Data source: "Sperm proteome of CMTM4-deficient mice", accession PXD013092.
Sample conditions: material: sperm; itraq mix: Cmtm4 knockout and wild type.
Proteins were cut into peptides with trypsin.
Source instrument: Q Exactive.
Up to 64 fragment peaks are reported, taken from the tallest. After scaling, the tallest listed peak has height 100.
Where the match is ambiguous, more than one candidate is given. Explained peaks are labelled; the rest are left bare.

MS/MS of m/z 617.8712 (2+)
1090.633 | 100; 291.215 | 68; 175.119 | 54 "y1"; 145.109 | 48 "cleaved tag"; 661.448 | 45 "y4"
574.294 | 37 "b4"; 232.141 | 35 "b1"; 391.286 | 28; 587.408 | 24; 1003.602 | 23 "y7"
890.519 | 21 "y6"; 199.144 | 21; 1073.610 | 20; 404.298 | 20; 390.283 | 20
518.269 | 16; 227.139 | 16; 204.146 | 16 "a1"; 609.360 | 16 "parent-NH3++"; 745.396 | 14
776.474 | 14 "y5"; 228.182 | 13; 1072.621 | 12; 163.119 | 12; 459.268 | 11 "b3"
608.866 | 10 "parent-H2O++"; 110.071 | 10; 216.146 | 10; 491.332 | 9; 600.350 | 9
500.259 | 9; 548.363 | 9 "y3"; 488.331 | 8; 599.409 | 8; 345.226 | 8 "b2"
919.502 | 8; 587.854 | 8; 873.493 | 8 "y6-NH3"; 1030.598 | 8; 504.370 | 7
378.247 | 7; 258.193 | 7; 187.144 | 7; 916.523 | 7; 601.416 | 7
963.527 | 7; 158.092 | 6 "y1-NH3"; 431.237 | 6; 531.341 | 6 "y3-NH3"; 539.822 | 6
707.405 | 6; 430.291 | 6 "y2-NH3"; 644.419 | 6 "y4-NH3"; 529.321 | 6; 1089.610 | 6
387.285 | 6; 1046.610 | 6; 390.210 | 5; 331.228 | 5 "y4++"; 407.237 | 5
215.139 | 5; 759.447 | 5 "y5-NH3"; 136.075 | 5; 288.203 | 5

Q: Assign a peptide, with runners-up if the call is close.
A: (itraq4)-SLNDITK(itraq4)R (0.99)

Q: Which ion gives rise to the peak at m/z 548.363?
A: Ion y3 is the peak at m/z 548.363: the last 3 residues (TKR), charge 1+.

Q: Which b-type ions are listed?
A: b1, b2, b3 and b4.

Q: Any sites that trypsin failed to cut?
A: 1 in total, after K7.

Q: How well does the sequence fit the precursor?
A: Theory gives m/z 617.8715; the error is then -0.5 ppm.